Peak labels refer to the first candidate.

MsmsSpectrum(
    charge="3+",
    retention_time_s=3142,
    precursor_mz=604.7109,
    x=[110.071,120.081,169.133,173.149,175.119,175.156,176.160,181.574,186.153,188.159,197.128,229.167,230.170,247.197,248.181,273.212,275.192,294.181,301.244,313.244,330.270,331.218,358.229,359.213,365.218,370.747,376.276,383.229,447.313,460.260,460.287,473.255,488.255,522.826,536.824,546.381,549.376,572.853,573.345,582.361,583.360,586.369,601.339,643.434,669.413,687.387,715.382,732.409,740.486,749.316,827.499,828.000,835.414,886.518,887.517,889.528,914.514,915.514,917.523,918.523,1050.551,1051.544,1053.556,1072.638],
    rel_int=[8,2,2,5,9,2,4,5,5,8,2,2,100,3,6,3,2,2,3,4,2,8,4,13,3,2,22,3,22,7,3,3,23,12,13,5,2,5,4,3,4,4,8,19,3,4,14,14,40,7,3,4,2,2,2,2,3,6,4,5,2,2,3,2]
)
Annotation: intact tag at 230.170, y_5 at 740.486, b_2 at 488.255, y_2 at 447.313, y_1 at 376.276, y_4 at 643.434, b_4 at 715.382, b_1 at 359.213, b_5(2+) at 536.824, b_3 at 601.339, a_1 at 331.218, a_2 at 460.260, y_3 at 546.381, a_4 at 687.387, a_3 at 573.345, internal PPVA at 365.218, y_5(2+) at 370.747, internal PV-CO at 169.133, b_5 at 1072.638, internal PPV at 294.181, internal PV at 197.128, y_6(2+) at 549.376
Proposed peptides: {"[TMT6plex]-EEINK[TMT6plex]PPVAK[TMT6plex]": "99%"}
Elemental formula: C74[13C]12H145N16[15N]3O22
Precursor error: -0.9 ppm
Matched intensity: 64%
Backbone bonds with an ion: 9 of 9
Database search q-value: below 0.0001
Observed mass: 1811.111 Da

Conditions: In terms of species, the sample is from Mus musculus. The sample: strain: C57BL/6J background; material: hippocampus; time: postnatal day 20; extract: total proteome (phospho-enrichment flow-through), high-pH reversed-phase fraction; tmt mix: 5 control and 5 Ndr1/2 double knockout hippocampi; fraction: high-pH fraction 4. Enzyme used for proteolysis: trypsin. Acquisition: HCD on Orbitrap Eclipse.